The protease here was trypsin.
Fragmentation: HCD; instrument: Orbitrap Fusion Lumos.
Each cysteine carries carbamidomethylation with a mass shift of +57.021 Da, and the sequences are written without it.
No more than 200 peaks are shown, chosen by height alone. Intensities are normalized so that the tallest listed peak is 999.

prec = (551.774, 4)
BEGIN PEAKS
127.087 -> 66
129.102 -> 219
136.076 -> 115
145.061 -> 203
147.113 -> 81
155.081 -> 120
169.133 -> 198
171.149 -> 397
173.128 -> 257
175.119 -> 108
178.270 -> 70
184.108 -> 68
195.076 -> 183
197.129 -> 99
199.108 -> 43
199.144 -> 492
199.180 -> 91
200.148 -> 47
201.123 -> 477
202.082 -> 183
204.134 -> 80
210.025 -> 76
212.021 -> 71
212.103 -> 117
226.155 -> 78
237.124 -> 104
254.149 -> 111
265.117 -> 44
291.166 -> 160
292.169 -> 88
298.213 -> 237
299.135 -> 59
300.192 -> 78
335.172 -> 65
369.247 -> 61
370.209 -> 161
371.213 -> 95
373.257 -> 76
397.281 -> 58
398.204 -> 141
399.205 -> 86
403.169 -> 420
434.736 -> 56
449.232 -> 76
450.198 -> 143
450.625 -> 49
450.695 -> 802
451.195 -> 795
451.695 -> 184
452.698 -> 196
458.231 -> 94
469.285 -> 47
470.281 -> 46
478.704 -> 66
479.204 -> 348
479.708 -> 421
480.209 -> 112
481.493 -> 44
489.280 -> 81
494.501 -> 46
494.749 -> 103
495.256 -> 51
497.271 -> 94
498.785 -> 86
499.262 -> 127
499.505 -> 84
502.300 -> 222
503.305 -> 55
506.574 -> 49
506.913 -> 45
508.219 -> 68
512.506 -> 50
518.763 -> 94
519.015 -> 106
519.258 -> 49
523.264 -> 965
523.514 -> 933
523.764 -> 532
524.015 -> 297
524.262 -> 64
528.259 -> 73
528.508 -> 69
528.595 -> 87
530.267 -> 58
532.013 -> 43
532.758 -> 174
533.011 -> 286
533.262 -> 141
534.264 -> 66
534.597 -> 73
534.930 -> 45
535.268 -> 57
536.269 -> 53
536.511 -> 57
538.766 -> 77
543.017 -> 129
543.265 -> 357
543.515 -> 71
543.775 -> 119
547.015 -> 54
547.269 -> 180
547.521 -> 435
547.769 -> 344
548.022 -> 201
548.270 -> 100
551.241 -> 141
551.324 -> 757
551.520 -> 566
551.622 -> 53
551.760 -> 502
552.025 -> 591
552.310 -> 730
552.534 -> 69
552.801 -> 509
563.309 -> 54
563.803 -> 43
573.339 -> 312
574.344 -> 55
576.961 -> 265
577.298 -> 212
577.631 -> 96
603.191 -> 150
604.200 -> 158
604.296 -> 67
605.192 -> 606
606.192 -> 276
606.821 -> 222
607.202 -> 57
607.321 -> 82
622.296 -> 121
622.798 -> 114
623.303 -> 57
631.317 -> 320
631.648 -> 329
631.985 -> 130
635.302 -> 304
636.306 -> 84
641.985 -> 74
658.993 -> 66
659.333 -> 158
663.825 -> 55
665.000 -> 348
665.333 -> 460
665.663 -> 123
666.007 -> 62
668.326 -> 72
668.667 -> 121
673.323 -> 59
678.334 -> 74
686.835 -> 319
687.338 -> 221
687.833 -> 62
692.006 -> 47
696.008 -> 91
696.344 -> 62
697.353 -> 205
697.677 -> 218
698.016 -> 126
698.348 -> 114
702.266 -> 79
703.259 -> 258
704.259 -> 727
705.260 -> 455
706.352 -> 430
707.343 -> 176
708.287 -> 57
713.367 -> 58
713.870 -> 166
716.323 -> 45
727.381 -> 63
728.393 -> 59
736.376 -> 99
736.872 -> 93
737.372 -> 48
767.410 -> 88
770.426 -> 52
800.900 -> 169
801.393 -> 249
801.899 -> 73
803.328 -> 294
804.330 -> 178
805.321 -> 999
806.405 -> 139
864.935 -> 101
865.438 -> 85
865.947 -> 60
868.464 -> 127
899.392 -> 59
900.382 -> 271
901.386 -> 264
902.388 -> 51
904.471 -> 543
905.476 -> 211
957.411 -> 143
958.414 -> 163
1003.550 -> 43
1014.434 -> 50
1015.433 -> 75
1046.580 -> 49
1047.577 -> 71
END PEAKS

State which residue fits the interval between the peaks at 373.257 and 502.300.
That is a gap of 129.043, so it matches glutamate (E) (residue mass 129.043).

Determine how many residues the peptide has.
Residue count: 19.

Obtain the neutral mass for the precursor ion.
2203.067 Da [(m/z − 1.00728) × 4].

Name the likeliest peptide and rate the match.
1. NPTYKEVCSEKTGHAEVVR: 0.99

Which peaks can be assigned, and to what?
- 523.264: y18++++
- 523.514: y18++++ iso1
- 523.764: y18++++ iso2
- 665.333: y17+++ iso1
- 547.521: prec-NH3++++
- 665.000: y17+++
- 547.769: prec-NH3++++ iso1
- 631.648: y16+++ iso1
- 631.317: y16+++
- 686.835: y12++
- 573.339: y5
- 524.015: y18++++ iso3
- 576.961: y15+++
- 502.300: y4
- 606.821: y11++
- 687.338: y12++ iso1
- 577.298: y15+++ iso1
- 697.353: y18+++
- 548.022: prec-NH3++++ iso2
- 195.076: b2-NH3
- 547.269: prec-H2O++++
- 800.900: y14++
- 631.985: y16+++ iso2
- 868.464: y8
- 665.663: y17+++ iso2
- 212.103: b2
- 136.076: Y immonium
- 175.119: y1
- 864.935: y15++
- 548.270: prec-NH3++++ iso3
- 736.376: y13++
- 577.631: y15+++ iso2
- 458.231: y12+++
- 736.872: y13++ iso1
- 767.410: y7
- 498.785: y9++
- 865.438: y15++ iso1
- 607.321: y11++ iso1
- 373.257: y3
- 678.334: y12-NH3++
- 184.108: a2
- 687.833: y12++ iso2
- 865.947: y15++ iso2
- 434.736: y8++
- 503.305: y4 iso1
- 574.344: y5 iso1
- 563.309: y10++
- 737.372: y13++ iso2
- 716.323: b6-NH3
Further peaks fit a co-eluting peptide: VVVVAGETGSGK, charge 2, m/z 551.81; its peaks: y1 147.113, b2 199.144, y2 204.134, y3 291.166, b3 298.213, b4 397.281, y7 635.302, y10 904.471, y11 1003.550